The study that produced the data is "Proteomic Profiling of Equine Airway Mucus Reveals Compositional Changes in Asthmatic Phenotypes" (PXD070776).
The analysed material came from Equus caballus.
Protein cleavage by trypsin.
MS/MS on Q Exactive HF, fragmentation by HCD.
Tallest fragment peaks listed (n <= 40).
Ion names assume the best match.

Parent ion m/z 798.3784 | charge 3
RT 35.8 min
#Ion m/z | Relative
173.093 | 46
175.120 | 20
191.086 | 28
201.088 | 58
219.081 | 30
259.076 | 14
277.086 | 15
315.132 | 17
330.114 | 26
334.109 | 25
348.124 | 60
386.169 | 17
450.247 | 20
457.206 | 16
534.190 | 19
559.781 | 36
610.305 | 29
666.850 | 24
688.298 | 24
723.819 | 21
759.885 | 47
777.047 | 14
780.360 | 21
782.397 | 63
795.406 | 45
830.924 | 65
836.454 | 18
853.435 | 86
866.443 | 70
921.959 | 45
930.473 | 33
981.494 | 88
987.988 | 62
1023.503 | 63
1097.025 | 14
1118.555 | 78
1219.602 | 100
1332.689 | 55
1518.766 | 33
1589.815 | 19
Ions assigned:
* 173.093 = a2
* 175.120 = y1
* 191.086 = M[+15.9949]A-CO internal
* 201.088 = b2
* 219.081 = M[+15.9949]A internal
* 259.076 = EM[+15.9949]-H2O internal
* 277.086 = EM[+15.9949] internal
* 315.132 = ADQ internal
* 330.114 = b3-H2O
* 334.109 = M[+15.9949]AD internal
* 348.124 = b3
* 386.169 = ADQA internal
* 450.247 = y4
* 534.190 = b5
* 559.781 = y10++
* 610.305 = y11++
* 666.850 = y12++
* 759.885 = y13++
* 777.047 = precursor-CH4SO+++
* 782.397 = y7
* 795.406 = y14++
* 830.924 = y15++
* 853.435 = y8
* 866.443 = y16++
* 921.959 = y17-NH3++
* 930.473 = y17++
* 981.494 = y9
* 987.988 = y18++
* 1023.503 = y19++
* 1097.025 = y20++
* 1118.555 = y10
* 1219.602 = y11
* 1332.689 = y12
* 1518.766 = y13
* 1589.815 = y14
Proposed peptides:
- AEM[+15.9949]ADQAAAWLTHQAGFQGAFR (prob. 0.99)
Modifications: oxidation on M3; Formula: C105H153N31O32S; Calculated mass: 2392.1019 Da; Error: +4.8 ppm; Explained intensity: 94%; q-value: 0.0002; Source protein: C4a anaphylatoxin (LOC100059239, A0A9L0R7H5); Position in protein: 1279-1300; Organism: Equus caballus; Observed mass: 2392.113 Da